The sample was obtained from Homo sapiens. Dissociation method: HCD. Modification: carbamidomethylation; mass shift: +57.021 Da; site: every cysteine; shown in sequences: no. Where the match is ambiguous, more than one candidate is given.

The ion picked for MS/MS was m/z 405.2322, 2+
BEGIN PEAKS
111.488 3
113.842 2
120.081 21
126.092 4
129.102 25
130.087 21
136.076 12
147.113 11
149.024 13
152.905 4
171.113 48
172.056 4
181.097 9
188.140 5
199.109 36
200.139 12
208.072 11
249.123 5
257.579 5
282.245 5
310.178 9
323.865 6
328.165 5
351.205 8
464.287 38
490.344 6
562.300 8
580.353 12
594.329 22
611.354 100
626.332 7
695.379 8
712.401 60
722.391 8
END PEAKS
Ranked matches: {"PTFLGFK": "99%"}
Chemical formula: C41H60N8O9
Calculated mass: 808.4483 Da
Order not shown by the fragments: G5-F6
Ion assignments:
- y(5)+, 611.35
- y(6)+, 712.40
- a(2)+, 171.11
- y(4)+, 464.29
- b(2)+, 199.11
- y(1)-H2O+, 129.10
- y(5)-NH3+, 594.33
- y(1)-NH3+, 130.09
- immonium F, 120.08
- y(1)+, 147.11
- b(2)-H2O+, 181.10
- y(3)+, 351.21
- y(6)-NH3+, 695.38
- b(3)-H2O+, 328.17
- int TF, 249.12